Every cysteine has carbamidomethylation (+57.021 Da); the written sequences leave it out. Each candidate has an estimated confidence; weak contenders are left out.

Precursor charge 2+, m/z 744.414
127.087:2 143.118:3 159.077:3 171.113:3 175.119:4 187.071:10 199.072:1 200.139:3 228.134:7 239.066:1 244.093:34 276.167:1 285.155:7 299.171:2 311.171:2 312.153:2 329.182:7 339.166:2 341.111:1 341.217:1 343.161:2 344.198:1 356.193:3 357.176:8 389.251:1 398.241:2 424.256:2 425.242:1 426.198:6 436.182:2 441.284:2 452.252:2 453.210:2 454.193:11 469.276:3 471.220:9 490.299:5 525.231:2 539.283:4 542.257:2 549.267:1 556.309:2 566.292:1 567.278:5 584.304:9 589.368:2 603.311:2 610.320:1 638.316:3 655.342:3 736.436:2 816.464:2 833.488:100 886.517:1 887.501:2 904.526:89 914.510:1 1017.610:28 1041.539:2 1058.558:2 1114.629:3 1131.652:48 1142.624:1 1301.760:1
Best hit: DAGLNIAPFVTLTR (very strong)
Modifications: none; Chemical formula: C67H110N18O20; Calculated monoisotopic mass: 1486.8144 Da; Matched intensity: 90%; Backbone bonds with an ion: 12 of 13; Residues the ladder does not order: D1-A2
Peaks accounted for: 833.488 = y7, 904.526 = y8, 1131.652 = y10, 244.093 = b3, 1017.610 = y9, 454.193 = b5-NH3, 187.071 = b2, 471.220 = b5, 584.304 = b6, 357.176 = b4, 285.155 = int GLN, 329.182 = a4, 228.134 = int LN, 490.299 = y4, 567.278 = b6-NH3, 175.119 = y1, 200.139 = int LN-CO, 356.193 = int AGLN, 143.118 = int GL-CO, 655.342 = b7, 159.077 = a2, 638.316 = b7-NH3, 1114.629 = y10-NH3, 171.113 = int GL, 887.501 = y8-NH3, 816.464 = y7-NH3, 589.368 = y5, 736.436 = y6, 556.309 = a6, 398.241 = int GLNI, 339.166 = b4-H2O, 453.210 = b5-H2O, 299.171 = int NIA, 389.251 = y3, 341.217 = int LNI, 276.167 = y2, 344.198 = int PFV, 1301.760 = y12, 886.517 = y8-H2O, 566.292 = b6-H2O

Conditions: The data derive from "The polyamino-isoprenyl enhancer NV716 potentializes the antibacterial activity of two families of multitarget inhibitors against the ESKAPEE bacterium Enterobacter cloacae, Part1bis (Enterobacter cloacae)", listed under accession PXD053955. The sample originates from Enterobacter cloacae. Recorded for this sample: strain: ATCC 23355; material: cell lysate; extract: streptavidin enrichment of click-labelled proteins. Digestion enzyme: trypsin. The measurements were made on Q Exactive Plus. Note that fragments of known charge are reported as if singly charged.